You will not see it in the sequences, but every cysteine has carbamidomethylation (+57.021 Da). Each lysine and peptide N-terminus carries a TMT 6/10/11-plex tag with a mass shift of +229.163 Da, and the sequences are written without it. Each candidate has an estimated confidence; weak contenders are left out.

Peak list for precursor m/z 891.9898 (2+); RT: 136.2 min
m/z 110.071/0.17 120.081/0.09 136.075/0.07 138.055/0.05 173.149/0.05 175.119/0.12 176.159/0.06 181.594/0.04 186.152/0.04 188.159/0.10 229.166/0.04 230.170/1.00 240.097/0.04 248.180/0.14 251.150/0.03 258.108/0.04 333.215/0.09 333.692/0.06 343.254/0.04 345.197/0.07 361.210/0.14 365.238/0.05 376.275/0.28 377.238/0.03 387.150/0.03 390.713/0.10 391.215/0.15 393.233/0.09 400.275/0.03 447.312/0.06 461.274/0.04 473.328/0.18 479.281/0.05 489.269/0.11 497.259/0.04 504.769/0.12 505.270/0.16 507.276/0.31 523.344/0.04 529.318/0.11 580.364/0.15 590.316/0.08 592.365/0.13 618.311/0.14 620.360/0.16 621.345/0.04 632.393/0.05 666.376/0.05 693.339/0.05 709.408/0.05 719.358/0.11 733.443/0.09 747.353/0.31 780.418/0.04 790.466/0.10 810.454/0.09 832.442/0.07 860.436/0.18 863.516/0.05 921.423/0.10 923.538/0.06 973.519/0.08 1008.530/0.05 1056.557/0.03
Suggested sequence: MQEELLTEGFK
Confidence in the match: confident, 99%
Mods: only the fixed ones
Molecular formula: C74[13C]8H133N15[15N]2O24S
Precursor mass error: +0.6 ppm
Matched intensity: 47%
Organism: Sus scrofa
Measured neutral mass: 1781.965 Da
Marked peaks:
120.081 imm F
230.170 intact tag
333.215 a1
361.210 b1
376.275 y1
387.150 internal-QEE
461.274 a2
489.269 b2
523.344 y2
580.364 y3
590.316 a3
618.311 b3
709.408 y4
719.358 a4
747.353 b4
810.454 y5
832.442 a5
860.436 b5
923.538 y6
973.519 b6
1056.557 b7-H2O
Likely also present: LGEHNIDVLEGNEQFINAAK [z=3] - b2 400.275, y2 447.312, b3 529.318, y4 632.393, b4 666.376, b5 780.418, b7 1008.530

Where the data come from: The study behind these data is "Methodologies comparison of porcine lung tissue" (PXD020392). The sample was sourced from Sus scrofa domesticus. Conditions of this sample: material: lung tissue; tmt mix: control and hydrogen sulfide inhalation lung samples; fraction: fraction 4. The protease used was trypsin. Acquired on Orbitrap Fusion Lumos with HCD.